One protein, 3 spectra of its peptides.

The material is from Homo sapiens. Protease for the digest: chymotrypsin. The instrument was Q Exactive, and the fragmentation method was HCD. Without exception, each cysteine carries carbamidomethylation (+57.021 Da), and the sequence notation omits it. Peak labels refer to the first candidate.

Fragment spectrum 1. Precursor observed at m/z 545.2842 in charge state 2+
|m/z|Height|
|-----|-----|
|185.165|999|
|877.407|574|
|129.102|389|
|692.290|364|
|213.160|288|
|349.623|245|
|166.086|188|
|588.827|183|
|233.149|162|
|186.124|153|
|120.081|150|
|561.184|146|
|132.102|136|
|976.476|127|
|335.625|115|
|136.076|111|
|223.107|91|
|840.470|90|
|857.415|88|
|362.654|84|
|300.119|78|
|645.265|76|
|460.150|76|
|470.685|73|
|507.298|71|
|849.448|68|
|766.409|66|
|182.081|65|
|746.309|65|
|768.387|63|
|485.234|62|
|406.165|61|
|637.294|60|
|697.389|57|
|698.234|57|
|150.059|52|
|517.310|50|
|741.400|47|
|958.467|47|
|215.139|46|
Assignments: a2 at 185.165, y8 at 877.407, y6 at 692.290, b2 at 213.160, y2 at 233.149, int. GK at 186.124, y1 at 132.102, y9 at 976.476, b8 at 857.415, int. PSD at 300.119, int. PSDC at 460.150, b7 at 697.389, b9 at 958.467, y2-H2O at 215.139
Call: LVGKPSDCTL
Estimated probability: 99%
Alternatives: none

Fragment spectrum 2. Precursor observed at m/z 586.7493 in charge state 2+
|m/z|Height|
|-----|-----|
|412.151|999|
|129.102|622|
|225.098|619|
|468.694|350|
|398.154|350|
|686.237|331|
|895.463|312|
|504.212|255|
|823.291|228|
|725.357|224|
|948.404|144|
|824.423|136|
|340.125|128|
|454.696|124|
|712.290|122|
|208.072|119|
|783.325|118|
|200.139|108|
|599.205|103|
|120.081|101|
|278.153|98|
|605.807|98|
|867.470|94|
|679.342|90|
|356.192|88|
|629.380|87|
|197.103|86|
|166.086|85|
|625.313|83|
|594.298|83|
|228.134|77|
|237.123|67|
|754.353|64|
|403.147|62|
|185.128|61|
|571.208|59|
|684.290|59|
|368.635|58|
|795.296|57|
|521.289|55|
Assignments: b8 2+ at 412.151, b2 at 225.098, b9 2+ at 468.694, b7 at 686.237, b10 2+ at 504.212, b8 at 823.291, y9 at 948.404, b3 at 340.125, F immonium at 120.081, a2 at 197.103, y1 at 166.086, y2 at 237.123, b8-H2O 2+ at 403.147, int. LA at 185.128, b6 at 571.208, a8 at 795.296
Call: SHDSGSDHLAF
Estimated probability: 99%
Alternatives: none

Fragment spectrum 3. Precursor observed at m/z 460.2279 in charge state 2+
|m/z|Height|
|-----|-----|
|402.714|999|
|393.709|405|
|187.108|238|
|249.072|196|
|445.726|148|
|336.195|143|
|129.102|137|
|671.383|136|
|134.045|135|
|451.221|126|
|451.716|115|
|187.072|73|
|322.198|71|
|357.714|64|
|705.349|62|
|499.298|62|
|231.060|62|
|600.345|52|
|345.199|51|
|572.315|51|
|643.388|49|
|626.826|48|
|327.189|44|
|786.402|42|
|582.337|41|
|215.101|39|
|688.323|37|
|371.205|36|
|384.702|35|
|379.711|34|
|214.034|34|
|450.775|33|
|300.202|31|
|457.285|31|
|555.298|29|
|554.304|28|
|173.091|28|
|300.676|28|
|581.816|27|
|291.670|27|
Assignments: y7 2+ at 402.714, b7 2+ at 393.709, a2 at 187.108, y2 at 249.072, b6 2+ at 336.195, b6 at 671.383, y1 at 134.045, parent-H2O 2+ at 451.221, parent-NH3 2+ at 451.716, int. AD at 187.072, y6 at 705.349, b4 at 499.298, y2-H2O at 231.060, b5 at 600.345, a6 at 643.388, b6-H2O 2+ at 327.189, b7 at 786.402, b5-H2O at 582.337, b2 at 215.101, y6-NH3 at 688.323, b3 at 371.205, b7-H2O 2+ at 384.702, int. RKTA at 457.285, int. TA at 173.091, b5 2+ at 300.676, b5-H2O 2+ at 291.670
Call: DVRKTADD
Estimated probability: 99%
Alternatives: none

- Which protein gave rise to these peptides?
  ATP-dependent RNA helicase DHX30 (DHX30, Q7L2E3).

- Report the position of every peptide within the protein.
  SHDSGSDHLAF (929-939), LVGKPSDCTL (991-1000), DVRKTADD (1187-1194).

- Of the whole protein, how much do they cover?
  2% of the protein: 29 of 1194 residues.